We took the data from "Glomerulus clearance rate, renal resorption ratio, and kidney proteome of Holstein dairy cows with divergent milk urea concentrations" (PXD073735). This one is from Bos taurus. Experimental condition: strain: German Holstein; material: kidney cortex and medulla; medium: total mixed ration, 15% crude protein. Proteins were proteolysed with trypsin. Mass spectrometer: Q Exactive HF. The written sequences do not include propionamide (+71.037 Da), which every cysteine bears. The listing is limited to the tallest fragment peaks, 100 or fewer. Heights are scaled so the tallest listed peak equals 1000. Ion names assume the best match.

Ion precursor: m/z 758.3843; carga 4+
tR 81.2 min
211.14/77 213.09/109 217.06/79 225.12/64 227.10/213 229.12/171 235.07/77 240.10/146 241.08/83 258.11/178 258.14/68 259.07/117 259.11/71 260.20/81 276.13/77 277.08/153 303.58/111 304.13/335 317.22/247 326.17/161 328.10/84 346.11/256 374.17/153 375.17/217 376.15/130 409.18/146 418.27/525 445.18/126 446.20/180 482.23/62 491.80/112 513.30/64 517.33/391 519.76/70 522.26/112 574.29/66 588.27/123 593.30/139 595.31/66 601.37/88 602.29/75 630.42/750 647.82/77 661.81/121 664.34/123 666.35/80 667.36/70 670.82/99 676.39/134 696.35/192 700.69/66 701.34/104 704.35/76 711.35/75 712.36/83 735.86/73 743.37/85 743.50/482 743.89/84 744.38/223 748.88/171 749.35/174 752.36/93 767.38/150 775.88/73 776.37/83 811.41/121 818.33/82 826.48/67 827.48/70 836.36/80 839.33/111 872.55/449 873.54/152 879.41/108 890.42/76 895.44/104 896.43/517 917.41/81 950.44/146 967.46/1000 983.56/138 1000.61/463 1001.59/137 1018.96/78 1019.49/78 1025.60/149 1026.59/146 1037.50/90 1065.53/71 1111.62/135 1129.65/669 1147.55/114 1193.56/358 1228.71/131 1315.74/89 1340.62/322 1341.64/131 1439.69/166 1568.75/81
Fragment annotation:
* 260.20 = y2
* 317.22 = y3
* 418.27 = y4
* 517.33 = y5
* 630.42 = y6
* 743.50 = y7
* 872.55 = y8
* 1000.61 = y9
* 1129.65 = y10
* 1228.71 = y11
* 1315.74 = y12
* 304.13 = b2
* 375.17 = b3
* 446.20 = b4
* 696.35 = b6
* 767.38 = b7
* 896.43 = b8
* 967.46 = b9
* 1193.56 = b11
* 1340.62 = b12
* 670.82 = b12++
* 1439.69 = b13
* 1568.75 = b14
* 983.56 = y9-NH3
* 491.80 = y9-H2O++
* 1111.62 = y10-H2O
* 879.41 = b8-NH3
* 950.44 = b9-NH3
* 588.27 = b11-H2O++
* 661.81 = b12-H2O++
* 711.35 = b13-H2O++
* 775.88 = b14-H2O++
* 776.37 = b14-NH3++
* 276.13 = a2
* 217.06 = internal-M[+15.9949]S-H2O
* 227.10 = internal-PE
* 229.12 = internal-VE
* 235.07 = internal-M[+15.9949]S
* 240.10 = internal-EQ-H2O
* 258.11 = internal-EQ
* 258.14 = internal-VTG
* 259.07 = internal-EM[+15.9949]-H2O
* 277.08 = internal-EM[+15.9949]
* 374.17 = internal-PEF
* 376.15 = internal-VEM[+15.9949]
* 409.18 = internal-HAEA
Top candidate: [+27.9949]-QFAAIHAEAPEFVEM[+15.9949]SVEQEILVTGIK (90%)
Formula: C136H212N32O44S
Matched intensity: 66%
Bonds covered: 22 of 26
Source protein: ATP synthase F(1) complex catalytic subunit beta, mitochondrial (ATP5F1B, P00829)
Location: 162-188